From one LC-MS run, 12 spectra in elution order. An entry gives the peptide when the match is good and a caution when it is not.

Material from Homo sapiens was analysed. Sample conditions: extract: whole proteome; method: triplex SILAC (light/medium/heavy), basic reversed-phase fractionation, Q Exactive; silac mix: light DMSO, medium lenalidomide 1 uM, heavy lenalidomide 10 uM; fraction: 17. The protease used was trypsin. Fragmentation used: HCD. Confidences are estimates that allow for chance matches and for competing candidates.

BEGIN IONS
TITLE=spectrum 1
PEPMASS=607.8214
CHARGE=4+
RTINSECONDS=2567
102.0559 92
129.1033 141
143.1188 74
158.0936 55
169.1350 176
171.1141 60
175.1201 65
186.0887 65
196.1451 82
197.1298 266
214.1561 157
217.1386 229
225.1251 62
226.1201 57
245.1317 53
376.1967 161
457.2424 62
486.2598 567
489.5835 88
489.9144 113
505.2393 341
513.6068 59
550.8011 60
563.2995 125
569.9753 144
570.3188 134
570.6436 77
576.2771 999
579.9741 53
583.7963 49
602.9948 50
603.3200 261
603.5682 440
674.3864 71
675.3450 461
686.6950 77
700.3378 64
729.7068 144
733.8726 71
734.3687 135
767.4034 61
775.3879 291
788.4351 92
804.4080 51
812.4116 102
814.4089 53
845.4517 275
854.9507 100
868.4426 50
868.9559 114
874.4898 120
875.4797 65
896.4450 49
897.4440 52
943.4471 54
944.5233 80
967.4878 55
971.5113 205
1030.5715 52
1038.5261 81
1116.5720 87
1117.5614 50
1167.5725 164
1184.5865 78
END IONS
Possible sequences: {"QLESVRAEAAEKGDVGLVAENSR": "almost certain"}
PTMs: none; Formula: C100H170N32O38; Theoretical neutral mass: 2427.2354 Da; Protein's organism: Homo sapiens
Explained peaks: y5 (576.2771); y6 (675.3450); p-NH3⁴⁺ (603.5682); y4 (505.2393); y8 (845.4517); p-H2O⁴⁺ (603.3200); b11-NH3 (1167.5725); y3 (376.1967); a2 (214.1561); y21³⁺ (729.7068); b14-NH3²⁺ (734.3687); b17-NH3²⁺ (868.9559); b16-NH3²⁺ (812.4116); y7 (788.4351); imm. E (102.0559); y11 (1116.5720); b10-NH3 (1038.5261); y9 (944.5233); b11 (1184.5865); y20³⁺ (686.6950); int. GL-CO (143.1188); b14-H2O²⁺ (733.8726); y1 (175.1201); b8²⁺ (457.2424); b2-NH3 (225.1251); y22³⁺ (767.4034); int. GL (171.1141); y1-NH3 (158.0936); b9-NH3 (967.4878); y16-NH3²⁺ (814.4089); b8-NH3 iso1 (897.4440); b8-NH3 (896.4450); b11-H2O²⁺ (583.7963)

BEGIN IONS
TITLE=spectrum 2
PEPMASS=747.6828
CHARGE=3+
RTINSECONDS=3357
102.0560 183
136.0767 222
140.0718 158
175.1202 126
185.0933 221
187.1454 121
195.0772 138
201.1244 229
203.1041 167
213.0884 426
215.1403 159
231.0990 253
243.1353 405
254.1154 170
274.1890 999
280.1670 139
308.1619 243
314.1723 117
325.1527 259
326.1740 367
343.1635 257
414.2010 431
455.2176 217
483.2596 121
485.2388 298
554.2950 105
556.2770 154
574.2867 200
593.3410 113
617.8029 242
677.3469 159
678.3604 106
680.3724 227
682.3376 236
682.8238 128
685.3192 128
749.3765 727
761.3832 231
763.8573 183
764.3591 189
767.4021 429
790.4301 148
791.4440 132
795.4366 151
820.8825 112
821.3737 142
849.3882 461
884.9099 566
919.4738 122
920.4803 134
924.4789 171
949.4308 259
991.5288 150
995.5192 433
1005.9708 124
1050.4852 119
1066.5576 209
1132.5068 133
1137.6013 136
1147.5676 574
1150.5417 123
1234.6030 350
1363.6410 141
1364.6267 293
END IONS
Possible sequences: {"ETLEAGNYESPMELC[Carbamidomethyl]KDVR": "almost certain"}
PTMs: carbamidomethylation on C15; Formula: C93H149N25O35S2; Theoretical neutral mass: 2240.0089 Da; Protein's organism: Homo sapiens
Explained peaks: y2 (274.1890); y9 (1147.5676); y15²⁺ (884.9099); y14²⁺ (849.3882); b2-H2O (213.0884); int. LE (243.1353); b3-H2O (326.1740); y10 (1234.6030); y16²⁺ (949.4308); b2 (231.0990); y10²⁺ (617.8029); imm. Y (136.0767); int. SP (185.0933); b4-H2O (455.2176); y9²⁺ (574.2867); y12²⁺ iso1 (764.3591); a1 (102.0560); y12²⁺ (763.8573); a2 (203.1041); int. TL (215.1403); y5 (677.3469); y6 (790.4301); y11 (1363.6410); y7 iso1 (920.4803); y1 (175.1202); y17²⁺ (1005.9708); y7 (919.4738); int. TL-CO (187.1454); int. LEA (314.1723); y13²⁺ (820.8825)

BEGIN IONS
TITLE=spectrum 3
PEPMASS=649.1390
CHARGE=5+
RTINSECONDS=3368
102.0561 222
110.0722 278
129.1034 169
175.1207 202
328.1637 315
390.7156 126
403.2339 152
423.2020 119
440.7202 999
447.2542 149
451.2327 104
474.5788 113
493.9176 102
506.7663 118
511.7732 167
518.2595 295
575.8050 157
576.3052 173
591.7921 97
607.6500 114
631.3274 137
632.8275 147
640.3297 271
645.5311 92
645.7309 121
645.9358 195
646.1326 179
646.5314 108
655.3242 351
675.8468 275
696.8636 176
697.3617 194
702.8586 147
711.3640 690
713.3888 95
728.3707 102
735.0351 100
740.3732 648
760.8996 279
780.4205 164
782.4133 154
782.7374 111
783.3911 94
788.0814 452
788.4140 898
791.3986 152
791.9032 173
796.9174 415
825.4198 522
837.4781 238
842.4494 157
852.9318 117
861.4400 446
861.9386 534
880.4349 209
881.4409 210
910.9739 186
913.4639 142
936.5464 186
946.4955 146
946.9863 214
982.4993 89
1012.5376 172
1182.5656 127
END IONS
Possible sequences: {"HRTQKEIKQ[Deamidated]EAAVELSQLRDPQHDLDR": "about even", "HRTQKEIKQEAAVELSQLRDPQHDLDR picked at isotope +1": "about even"}
Protein's organism: Homo sapiens
Explained peaks for the first candidate: y7²⁺ (440.7202); y13-NH3²⁺ (788.4140); y12²⁺ (740.3732); y14²⁺ iso1 (861.9386); b20³⁺ (788.0814); y14²⁺ (861.4400); y13²⁺ (796.9174); y5 (655.3242); y5²⁺ (328.1637); y4 (518.2595); imm. H (110.0722); imm. E (102.0561); y7 iso1 (881.4409); y7 (880.4349); y1 (175.1207); p-NH3⁵⁺ iso1 (645.9358); y11²⁺ iso1 (697.3617); y15²⁺ (910.9739); p-NH3⁵⁺ iso2 (646.1326); y11²⁺ (696.8636); b6 (780.4205); y3 (403.2339); b7²⁺ (447.2542); b12-NH3²⁺ (702.8586); y10²⁺ (632.8275); y16²⁺ (946.4955); y16³⁺ (631.3274); b6²⁺ (390.7156); p-NH3⁵⁺ (645.7309); y14-NH3²⁺ (852.9318); y15³⁺ (607.6500); y12³⁺ (493.9176); y6 (783.3911); p-H2O⁵⁺ (645.5311)

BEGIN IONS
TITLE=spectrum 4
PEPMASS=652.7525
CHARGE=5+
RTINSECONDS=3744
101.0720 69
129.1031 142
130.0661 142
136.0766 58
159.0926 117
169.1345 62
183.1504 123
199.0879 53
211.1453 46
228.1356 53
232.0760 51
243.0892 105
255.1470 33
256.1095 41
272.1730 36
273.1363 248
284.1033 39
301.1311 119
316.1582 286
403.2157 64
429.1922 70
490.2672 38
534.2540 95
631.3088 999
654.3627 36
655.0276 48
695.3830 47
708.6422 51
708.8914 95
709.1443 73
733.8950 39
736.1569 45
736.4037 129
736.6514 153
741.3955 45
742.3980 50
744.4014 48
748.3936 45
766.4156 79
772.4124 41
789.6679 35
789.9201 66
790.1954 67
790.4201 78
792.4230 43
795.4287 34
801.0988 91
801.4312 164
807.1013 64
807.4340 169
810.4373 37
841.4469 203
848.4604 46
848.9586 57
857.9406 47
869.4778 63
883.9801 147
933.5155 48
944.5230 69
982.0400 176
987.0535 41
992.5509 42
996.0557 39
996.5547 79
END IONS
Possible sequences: {"NWQPTLKGDEKPVASVRPVQSTPIPMMPR": "highly likely"}
PTMs: none; Formula: C144H235N41O41S2; Theoretical neutral mass: 3258.7006 Da; Protein's organism: Homo sapiens
Explained peaks: y5 (631.3088); y5²⁺ (316.1582); a2 (273.1363); y7 (841.4469); y18²⁺ (982.0400); b22³⁺ iso1 (807.4340); y16²⁺ (883.9801); int. PI-CO (183.1504); b2 (301.1311); imm. W (159.0926); y4 (534.2540); b3 (429.1922); y26³⁺ (944.5230); imm. Q (101.0720); b22³⁺ (807.1013); y3 (403.2157); y15²⁺ iso1 (848.9586); int. VQ (228.1356); y17²⁺ (933.5155); y18³⁺ (655.0276); y15²⁺ (848.4604); int. PI (211.1453); b2-NH3 (284.1033); y2 (272.1730); y2-NH3 (255.1470)

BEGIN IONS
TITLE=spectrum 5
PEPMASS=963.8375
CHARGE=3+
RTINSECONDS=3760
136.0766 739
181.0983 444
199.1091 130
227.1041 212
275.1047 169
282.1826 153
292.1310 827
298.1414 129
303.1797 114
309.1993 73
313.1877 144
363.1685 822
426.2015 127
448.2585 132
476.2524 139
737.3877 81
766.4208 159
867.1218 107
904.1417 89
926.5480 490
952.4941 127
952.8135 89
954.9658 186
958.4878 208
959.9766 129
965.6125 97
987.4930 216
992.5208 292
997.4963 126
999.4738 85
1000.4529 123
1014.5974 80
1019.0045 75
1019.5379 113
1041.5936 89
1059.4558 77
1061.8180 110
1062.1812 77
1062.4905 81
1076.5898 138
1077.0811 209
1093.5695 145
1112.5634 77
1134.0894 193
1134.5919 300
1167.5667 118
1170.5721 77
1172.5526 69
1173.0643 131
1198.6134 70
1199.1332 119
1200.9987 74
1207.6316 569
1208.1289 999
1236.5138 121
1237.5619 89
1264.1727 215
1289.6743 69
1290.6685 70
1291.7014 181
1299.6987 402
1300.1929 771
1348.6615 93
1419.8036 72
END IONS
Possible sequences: {"YQAIFDNTTSLTDKHLDPIRENLGK": "highly likely"}
PTMs: none; Formula: C127H201N35O42; Theoretical neutral mass: 2888.4668 Da; Protein's organism: Homo sapiens
Explained peaks: y21²⁺ iso1 (1208.1289); b2 (292.1310); b3 (363.1685); y23²⁺ iso1 (1300.1929); imm. Y (136.0766); y21²⁺ (1207.6316); y8 (926.5480); y23²⁺ (1299.6987); y20²⁺ iso1 (1134.5919); y22²⁺ (1264.1727); y20²⁺ (1134.0894); y11 (1291.7014); b2-NH3 (275.1047); int. QAI (313.1877); b4 (476.2524); y19²⁺ (1076.5898); a4 (448.2585); y21-NH3²⁺ (1199.1332); y18²⁺ (1019.5379); y9 (1041.5936); b11-NH3 (1237.5619); y12 (1419.8036); y21-H2O²⁺ (1198.6134); y23-H2O²⁺ (1290.6685)

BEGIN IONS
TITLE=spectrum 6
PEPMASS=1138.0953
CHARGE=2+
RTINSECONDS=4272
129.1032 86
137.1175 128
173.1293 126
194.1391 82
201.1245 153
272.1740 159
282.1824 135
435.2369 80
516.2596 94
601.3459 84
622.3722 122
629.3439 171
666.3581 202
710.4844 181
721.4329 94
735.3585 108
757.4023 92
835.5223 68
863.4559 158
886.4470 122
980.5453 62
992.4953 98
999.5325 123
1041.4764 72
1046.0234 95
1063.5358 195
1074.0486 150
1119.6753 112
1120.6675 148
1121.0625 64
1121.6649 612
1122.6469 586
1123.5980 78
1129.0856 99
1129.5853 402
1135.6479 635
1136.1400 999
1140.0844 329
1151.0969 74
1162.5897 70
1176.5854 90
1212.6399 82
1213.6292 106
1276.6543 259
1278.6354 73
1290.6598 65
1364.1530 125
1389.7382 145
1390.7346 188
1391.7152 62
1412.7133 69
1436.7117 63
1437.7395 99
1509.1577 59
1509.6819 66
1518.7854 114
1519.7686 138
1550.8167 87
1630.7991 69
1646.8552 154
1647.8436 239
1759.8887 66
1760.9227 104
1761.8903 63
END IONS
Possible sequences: {"KGGSWIQEINVAEKNWYPR": "almost certain"}
PTMs: none; Formula: C104H155N29O29; Theoretical neutral mass: 2274.1546 Da; Protein's organism: Homo sapiens
Explained peaks: p-NH3²⁺ (1129.5853); y10 (1276.6543); y8 (1063.5358); y11 iso1 (1390.7346); b6 (629.3439); y2 (272.1740); y6 (863.4559); y13 (1646.8552); y18²⁺ (1074.0486); y11 (1389.7382); b9 (999.5325); b8 (886.4470); y12 (1518.7854); y5 (735.3585); p-H2O²⁺ (1129.0856); y7 (992.4953); b5 (516.2596); b7 (757.4023); a6 (601.3459); b11 (1212.6399); y3 (435.2369); y9 (1162.5897); b13 (1412.7133); y14 (1759.8887)

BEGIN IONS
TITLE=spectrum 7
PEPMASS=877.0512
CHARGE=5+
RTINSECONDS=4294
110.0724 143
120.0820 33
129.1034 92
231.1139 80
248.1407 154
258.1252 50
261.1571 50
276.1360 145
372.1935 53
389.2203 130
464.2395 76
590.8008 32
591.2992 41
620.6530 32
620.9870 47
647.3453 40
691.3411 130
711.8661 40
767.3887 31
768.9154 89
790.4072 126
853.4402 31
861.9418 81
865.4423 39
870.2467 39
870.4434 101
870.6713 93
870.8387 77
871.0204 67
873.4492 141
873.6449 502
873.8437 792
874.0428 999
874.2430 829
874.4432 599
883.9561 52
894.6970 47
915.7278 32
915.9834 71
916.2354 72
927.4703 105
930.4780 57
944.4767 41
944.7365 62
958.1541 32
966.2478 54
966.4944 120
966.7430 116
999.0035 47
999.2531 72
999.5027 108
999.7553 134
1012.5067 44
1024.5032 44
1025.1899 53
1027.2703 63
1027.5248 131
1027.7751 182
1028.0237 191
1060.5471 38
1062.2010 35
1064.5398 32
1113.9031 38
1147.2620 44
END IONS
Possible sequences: {"QFLMSDKPLHLEASLDKEIYYHGEPISVNVHVTNNTNK": "highly likely"}
PTMs: none; Formula: C195H302N52O61S; Theoretical neutral mass: 4380.1849 Da; Protein's organism: Homo sapiens
Explained peaks: p-NH3⁵⁺ iso2 (874.0428); p-NH3⁵⁺ iso3 (874.2430); p-NH3⁵⁺ iso1 (873.8437); p-NH3⁵⁺ (873.6449); a2 (248.1407); b2 (276.1360); imm. H (110.0724); p-H2O⁵⁺ (873.4492); y6 (691.3411); b3 (389.2203); y7 (790.4072); y8 (927.4703); y1-H2O (129.1034); y14²⁺ (768.9154); y16²⁺ (861.9418); y8²⁺ (464.2395); y17²⁺ (930.4780); b3-NH3 (372.1935); b2-H2O (258.1252); y2 (261.1571); y17³⁺ iso1 (620.9870); y27³⁺ (1024.5032); b10-NH3²⁺ iso1 (591.2992); b11-NH3²⁺ (647.3453); b12-NH3²⁺ (711.8661); b9 (1060.5471); y28³⁺ (1062.2010); imm. F (120.0820); b10-NH3²⁺ (590.8008); y17³⁺ (620.6530); y16-NH3²⁺ (853.4402)

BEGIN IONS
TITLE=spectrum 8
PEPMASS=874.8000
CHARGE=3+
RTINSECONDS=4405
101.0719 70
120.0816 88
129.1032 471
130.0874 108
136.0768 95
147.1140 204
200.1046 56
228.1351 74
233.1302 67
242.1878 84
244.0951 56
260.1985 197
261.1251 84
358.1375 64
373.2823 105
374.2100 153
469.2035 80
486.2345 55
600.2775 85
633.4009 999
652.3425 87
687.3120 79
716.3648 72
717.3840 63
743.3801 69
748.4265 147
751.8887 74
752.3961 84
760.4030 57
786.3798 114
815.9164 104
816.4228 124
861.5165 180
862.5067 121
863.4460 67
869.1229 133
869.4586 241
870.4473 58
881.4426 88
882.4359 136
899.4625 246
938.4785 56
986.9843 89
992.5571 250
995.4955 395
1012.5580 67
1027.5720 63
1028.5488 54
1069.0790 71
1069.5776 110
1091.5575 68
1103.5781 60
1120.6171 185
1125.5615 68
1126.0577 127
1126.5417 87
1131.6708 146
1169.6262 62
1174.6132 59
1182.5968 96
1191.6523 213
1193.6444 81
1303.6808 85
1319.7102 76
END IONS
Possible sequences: {"AGDNKNSVLKFEQAQMLDPYLIK": "almost certain"}
PTMs: none; Formula: C117H188N30O36S; Theoretical neutral mass: 2621.3523 Da; Protein's organism: Homo sapiens
Explained peaks: y5 (633.4009); y1-H2O (129.1032); b18²⁺ (995.4955); y8 (992.5571); b9 (899.4625); p-NH3³⁺ iso1 (869.4586); y10 (1191.6523); y1 (147.1140); y2 (260.1985); y9 (1120.6171); y7 (861.5165); int. PYL (374.2100); y6 (748.4265); b9-NH3 (882.4359); p-NH3³⁺ (869.1229); b20²⁺ iso1 (1126.0577); b15²⁺ iso1 (816.4228); b8 (786.3798); y18²⁺ iso1 (1069.5776); y1-NH3 (130.0874); y3 (373.2823); b15²⁺ (815.9164); imm. Y (136.0768); b18-NH3²⁺ (986.9843); imm. F (120.0816); b16²⁺ (881.4426); b12²⁺ (652.3425); b6 (600.2775); b12 (1303.6808); int. PY (261.1251); b14²⁺ iso1 (752.3961); y2-H2O (242.1878); b5-NH3 (469.2035); b7 (687.3120); y11 (1319.7102); b14²⁺ (751.8887); b13²⁺ (716.3648); y18²⁺ (1069.0790); a2 (101.0719); b14-NH3²⁺ (743.3801); b20²⁺ (1125.5615); int. PY-CO (233.1302); b4 (358.1375); b10 (1027.5720); y9-NH3 (1103.5781); int. QA (200.1046); b3 (244.0951); b5 (486.2345)

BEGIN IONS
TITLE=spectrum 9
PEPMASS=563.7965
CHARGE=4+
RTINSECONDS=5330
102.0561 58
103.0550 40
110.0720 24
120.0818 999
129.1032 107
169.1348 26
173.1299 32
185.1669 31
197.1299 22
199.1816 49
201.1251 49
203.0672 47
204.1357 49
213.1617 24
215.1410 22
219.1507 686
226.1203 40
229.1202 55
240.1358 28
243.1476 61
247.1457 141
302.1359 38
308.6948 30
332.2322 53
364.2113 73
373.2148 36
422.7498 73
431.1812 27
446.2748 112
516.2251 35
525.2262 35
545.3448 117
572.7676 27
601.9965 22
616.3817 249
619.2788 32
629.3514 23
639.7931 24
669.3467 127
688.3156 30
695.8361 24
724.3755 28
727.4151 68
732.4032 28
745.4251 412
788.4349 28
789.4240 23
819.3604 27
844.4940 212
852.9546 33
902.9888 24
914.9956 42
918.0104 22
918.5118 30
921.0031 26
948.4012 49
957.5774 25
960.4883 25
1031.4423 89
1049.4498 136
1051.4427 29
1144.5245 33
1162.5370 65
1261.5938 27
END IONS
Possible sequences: {"FVSDVEKEMETLVEAVNKGK": "almost certain"}
PTMs: none; Formula: C98H162N24O34S; Theoretical neutral mass: 2251.1406 Da; Protein's organism: Homo sapiens
Explained peaks: imm. F (120.0818); a2 (219.1507); y7 (745.4251); y6 (616.3817); y8 (844.4940); b2 (247.1457); y18³⁺ (669.3467); y5 (545.3448); y4 (446.2748); y1-H2O (129.1032); y8²⁺ (422.7498); y7-H2O²⁺ (364.2113); y7-H2O (727.4151); int. NK (243.1476); imm. E (102.0561); int. VE (229.1202); y3 (332.2322); y2 (204.1357); int. VE-CO (201.1251); int. SD (203.0672); int. VSD (302.1359); y7²⁺ (373.2148); y15²⁺ (852.9546); int. LV-CO (185.1669); y6²⁺ (308.6948); y13²⁺ (724.3755); y14²⁺ (788.4349); int. SDVE (431.1812); y9 (957.5774); int. LV (213.1617); b12-H2O²⁺ (695.8361); y16³⁺ (601.9965); int. TL (215.1410); int. TL-H2O (197.1299)

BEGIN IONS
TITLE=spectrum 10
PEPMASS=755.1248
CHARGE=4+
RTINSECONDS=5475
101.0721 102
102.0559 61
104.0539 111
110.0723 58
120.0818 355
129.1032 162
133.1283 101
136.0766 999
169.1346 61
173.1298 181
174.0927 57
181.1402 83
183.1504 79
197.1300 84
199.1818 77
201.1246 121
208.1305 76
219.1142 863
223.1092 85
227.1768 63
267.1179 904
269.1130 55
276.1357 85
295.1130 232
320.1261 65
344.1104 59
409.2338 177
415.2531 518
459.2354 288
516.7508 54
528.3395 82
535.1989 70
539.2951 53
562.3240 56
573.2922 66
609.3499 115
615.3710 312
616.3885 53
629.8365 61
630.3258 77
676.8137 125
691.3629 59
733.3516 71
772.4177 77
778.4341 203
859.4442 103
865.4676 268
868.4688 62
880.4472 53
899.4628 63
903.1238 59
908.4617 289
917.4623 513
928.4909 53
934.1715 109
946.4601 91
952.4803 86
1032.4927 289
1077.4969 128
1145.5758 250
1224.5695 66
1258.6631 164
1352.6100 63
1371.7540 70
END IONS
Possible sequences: {"YMSSTDAKVEQMFQILLDPEEKGTEK": "highly likely"}
PTMs: none; Formula: C131H209N31O46S2; Theoretical neutral mass: 3016.4409 Da; Protein's organism: Homo sapiens
Explained peaks: imm. Y (136.0766); a2 (267.1179); y8 (917.4623); imm. F (120.0818); y24³⁺ (908.4617); y9 (1032.4927); y8²⁺ (459.2354); y10 (1145.5758); b2 (295.1130); y11 (1258.6631); y1-H2O (129.1032); imm. M (104.0539); imm. Q (101.0721); int. FQ (276.1357); int. IL-CO (199.1818); y12 (1371.7540); y10²⁺ (573.2922); int. IL (227.1768); y8-H2O (899.4628); imm. E (102.0559); y11²⁺ (629.8365); y6 (691.3629); y5 (562.3240); y9²⁺ (516.7508)

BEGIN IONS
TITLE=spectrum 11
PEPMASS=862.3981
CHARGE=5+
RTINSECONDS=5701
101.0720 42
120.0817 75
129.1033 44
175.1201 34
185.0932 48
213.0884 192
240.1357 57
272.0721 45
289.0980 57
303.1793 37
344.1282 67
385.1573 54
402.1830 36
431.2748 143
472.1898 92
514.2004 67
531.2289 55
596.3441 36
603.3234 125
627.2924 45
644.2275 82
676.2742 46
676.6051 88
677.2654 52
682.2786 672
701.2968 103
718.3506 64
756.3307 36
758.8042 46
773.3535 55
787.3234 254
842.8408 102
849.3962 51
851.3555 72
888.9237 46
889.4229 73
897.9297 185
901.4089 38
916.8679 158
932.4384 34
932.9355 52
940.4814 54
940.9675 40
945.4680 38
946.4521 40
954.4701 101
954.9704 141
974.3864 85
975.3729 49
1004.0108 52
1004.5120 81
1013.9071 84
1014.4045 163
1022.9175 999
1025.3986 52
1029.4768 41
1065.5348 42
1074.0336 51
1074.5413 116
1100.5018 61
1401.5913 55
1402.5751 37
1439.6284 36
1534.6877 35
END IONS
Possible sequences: {"QC[Carbamidomethyl]IELEQQFDFLKDLVASVPDMQGDGEDNHMDGDKGAR": "almost certain"}
PTMs: carbamidomethylation on C2; Formula: C180H279N51O66S3; Theoretical neutral mass: 4306.9205 Da; Protein's organism: Homo sapiens
Explained peaks: y19²⁺ (1022.9175); y19³⁺ (682.2786); y15²⁺ (787.3234); int. PD (213.0884); b14²⁺ (897.9297); y19-NH3²⁺ (1014.4045); y17²⁺ (916.8679); y4 (431.2748); b15²⁺ iso1 (954.9704); y6 (603.3234); b18-NH3²⁺ (1074.5413); y13²⁺ (701.2968); y16-NH3²⁺ (842.8408); b15²⁺ (954.4701); int. PDMQ (472.1898); y18²⁺ (974.3864); y19-H2O²⁺ (1013.9071); b16²⁺ iso1 (1004.5120); imm. F (120.0817); b14-NH3²⁺ (889.4229); y16²⁺ (851.3555); b4-NH3 (514.2004); int. PDM (344.1282); y7 (718.3506); y10 (1100.5018); b2 (289.0980); b6 (773.3535); y13 (1401.5913); b4 (531.2289); b3-NH3 (385.1573); b16²⁺ (1004.0108); y8 (849.3962); b18-H2O²⁺ (1074.0336); int. PD-CO (185.0932); b14-H2O²⁺ (888.9237); y14²⁺ (758.8042); b5-NH3 (627.2924); b2-NH3 (272.0721); a1 (101.0720); b8 (1029.4768); b7 (901.4089); b15-H2O²⁺ (945.4680); y3 (303.1793); b3 (402.1830); b6-NH3 (756.3307); b12-NH3 (1534.6877); y1 (175.1201)

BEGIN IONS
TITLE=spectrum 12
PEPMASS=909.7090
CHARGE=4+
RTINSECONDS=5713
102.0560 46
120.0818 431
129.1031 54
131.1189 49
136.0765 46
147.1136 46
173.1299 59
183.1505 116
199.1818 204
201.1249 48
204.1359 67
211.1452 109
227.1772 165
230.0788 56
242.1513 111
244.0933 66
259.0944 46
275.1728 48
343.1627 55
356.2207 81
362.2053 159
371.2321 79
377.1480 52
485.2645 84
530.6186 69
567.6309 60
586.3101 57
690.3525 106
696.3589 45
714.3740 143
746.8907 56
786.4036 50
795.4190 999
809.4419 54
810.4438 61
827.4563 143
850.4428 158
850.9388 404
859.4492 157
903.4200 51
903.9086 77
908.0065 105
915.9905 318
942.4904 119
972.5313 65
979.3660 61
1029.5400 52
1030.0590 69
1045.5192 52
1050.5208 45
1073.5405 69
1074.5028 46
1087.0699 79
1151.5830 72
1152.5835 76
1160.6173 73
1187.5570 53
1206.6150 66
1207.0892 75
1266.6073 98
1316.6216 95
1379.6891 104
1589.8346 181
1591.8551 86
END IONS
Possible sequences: {"LLEETQLDMNEFDNLLQPIIDTC[Carbamidomethyl]TKDAISAGK": "almost certain"}
PTMs: carbamidomethylation on C23; Formula: C156H255N39O56S2; Theoretical neutral mass: 3634.7746 Da; Protein's organism: Homo sapiens
Explained peaks: y15²⁺ (795.4190); imm. F (120.0818); y16-NH3²⁺ (850.9388); y17²⁺ (915.9905); a2 (199.1818); y15 (1589.8346); b2 (227.1772); y4 (362.2053); y16-H2O²⁺ (850.4428); y16²⁺ (859.4492); b7 (827.4563); b6 (714.3740); b8 (942.4904); int. PI-CO (183.1505); int. QL (242.1513); int. PI (211.1452); y13²⁺ (690.3525); y13 (1379.6891); y12 (1266.6073); b11 (1316.6216); b4 (485.2645); b3 (356.2207); y20²⁺ (1087.0699); y11 iso1 (1152.5835); y21²⁺ (1160.6173); y11 (1151.5830); b9 (1073.5405); y15³⁺ (530.6186); y2 (204.1359); int. NE (244.0933); y18²⁺ (972.5313); int. IS-CO (173.1299); b5 (586.3101); int. DN (230.0788); y14²⁺ (746.8907); int. DNL (343.1627); y1-H2O (129.1031); b7-H2O (809.4419); b10 (1187.5570); int. FDN (377.1480); y15-H2O²⁺ (786.4036); int. IS (201.1249); y3 (275.1728); y1 (147.1136); imm. E (102.0560); int. EE (259.0944); b6-H2O (696.3589); y10 (1050.5208)